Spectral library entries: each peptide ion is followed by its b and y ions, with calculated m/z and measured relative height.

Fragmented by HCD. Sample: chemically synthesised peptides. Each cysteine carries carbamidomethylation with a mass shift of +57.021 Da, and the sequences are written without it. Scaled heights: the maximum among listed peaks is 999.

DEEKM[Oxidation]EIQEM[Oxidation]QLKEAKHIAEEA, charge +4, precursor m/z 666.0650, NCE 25
219.098 111 y2
245.077 333 b2
389.650 222 b6^2+
446.192 222 b7^2+
748.361 222 b18^3+
757.388 111 y13^2+
763.380 222 y19^3+
772.040 222 b19^3+
778.292 555 b6
806.394 555 y20^3+
815.054 555 b20^3+
821.909 444 y14^2+
858.068 777 b21^3+
885.938 999 y15^2+
891.376 111 b7

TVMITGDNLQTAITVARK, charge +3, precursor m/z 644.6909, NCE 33
147.113 140 y1
201.123 819 b2
303.214 50 y2
332.164 240 b3
374.251 110 y3
473.319 90 y4
574.367 420 y5
607.864 160 y11^2+
665.378 40 y12^2+
687.451 280 y6
693.889 300 y13^2+
744.412 999 y14^2+
758.488 300 y7
800.954 330 y15^2+
859.536 659 y8
866.475 539 y16^2+
987.595 569 y9
1100.679 140 y10
1214.722 90 y11
1329.749 40 y12
1386.770 100 y13
1487.818 100 y14

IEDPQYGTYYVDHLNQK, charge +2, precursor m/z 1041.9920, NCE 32
147.113 50 y1
243.134 180 b2
275.171 110 y2
358.161 470 b3
389.214 410 y3
455.214 70 b4
502.298 300 y4
583.272 240 b5
639.357 809 y5
669.328 50 y11^2+
746.336 210 b6
750.859 100 y12^2+
754.384 519 y6
803.357 80 b7
814.889 60 y13^2+
853.453 320 y7
863.415 739 y14^2+
904.405 80 b8
920.929 110 y15^2+
1016.516 490 y8
1067.468 30 b9
1179.579 360 y9
1280.627 230 y10
1337.648 999 y11
1500.712 569 y12
1628.770 50 y13
1725.823 120 y14

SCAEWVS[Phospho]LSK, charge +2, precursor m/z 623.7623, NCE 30
147.113 230 y1
234.145 130 y2
248.070 999 b2
319.107 270 b3
448.150 310 b4
514.227 370 y4
580.246 80 y9^2+
613.296 250 y5
634.229 140 b5
799.375 370 y6
928.418 250 y7
999.455 649 y8

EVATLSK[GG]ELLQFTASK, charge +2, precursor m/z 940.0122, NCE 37
147.113 400 y1
229.118 939 b2
234.145 899 y2
300.155 490 b3
305.182 649 y3
401.203 360 b4
406.230 799 y4
514.287 90 b5
553.298 999 y5
639.856 70 y10^2+
681.357 839 y6
683.372 130 y11^2+
794.441 889 y7
907.525 669 y8
1036.567 749 y9
1278.705 250 y10
1365.737 649 y11
1478.821 140 y12
1579.869 80 y13

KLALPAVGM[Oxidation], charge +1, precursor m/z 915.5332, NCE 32
166.053 170 y1
223.075 100 y2
313.223 40 b3
322.143 150 y3
426.307 270 b4
490.233 999 y5
523.360 30 b5
594.397 110 b6
603.317 100 y6
693.466 290 b7
750.487 60 b8

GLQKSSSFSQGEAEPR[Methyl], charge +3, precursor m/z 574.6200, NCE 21
171.113 90 b2
243.637 10 y4^2+
286.187 230 y2
299.171 70 b3
308.158 10 y5^2+
336.669 70 y6^2+
400.698 190 y7^2+
415.230 160 y3
418.219 90 b8^2+
427.266 10 b4
444.215 200 y8^2+
461.735 160 b9^2+
486.267 509 y4
514.298 20 b5
517.749 40 y9^2+
525.764 200 b10^2+
554.275 170 b11^2+
561.265 10 y10^2+
601.330 40 b6
615.310 250 y5
618.796 200 b12^2+
654.315 110 b13^2+
672.331 999 y6
688.362 110 b7
712.344 70 y13^2+
718.836 60 b14^2+
776.374 150 y14^2+
800.390 120 y7
835.431 290 b8
887.422 70 y8
922.463 180 b9
1050.521 60 b10
1107.543 20 b11

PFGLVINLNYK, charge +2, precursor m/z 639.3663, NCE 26
147.113 40 y1
245.128 400 b2
302.150 290 b3
310.176 60 y2
415.234 390 b4
424.219 80 y3
514.302 320 b5
537.303 60 y4
590.840 60 y10^2+
627.386 110 b6
651.346 230 y5
741.429 30 b7
764.430 569 y6
854.513 40 b8
863.499 649 y7
968.556 40 b9
976.583 110 y8
1033.604 999 y9
1131.620 30 b10
1180.672 310 y10

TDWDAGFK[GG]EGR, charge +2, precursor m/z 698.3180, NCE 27
175.119 70 y1
217.082 240 b2
232.140 140 y2
361.183 180 y3
403.161 100 b3
439.728 100 y7^2+
518.188 250 b4
589.225 110 b5
590.281 569 y9^2+
603.321 300 y4
646.247 60 b6
647.794 50 y10^2+
750.389 220 y5
793.315 50 b7
807.411 999 y6
878.448 789 y7
993.475 899 y8
1179.554 260 y9

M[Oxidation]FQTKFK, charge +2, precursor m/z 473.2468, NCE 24
147.113 529 y1
262.166 20 y4^2+
294.181 549 y2
295.111 350 b2
326.195 50 y5^2+
399.729 80 y6^2+
422.276 160 y3
423.170 350 b3
523.324 649 y4
524.217 170 b4
651.382 999 y5
652.312 130 b5
798.451 340 y6
799.381 320 b6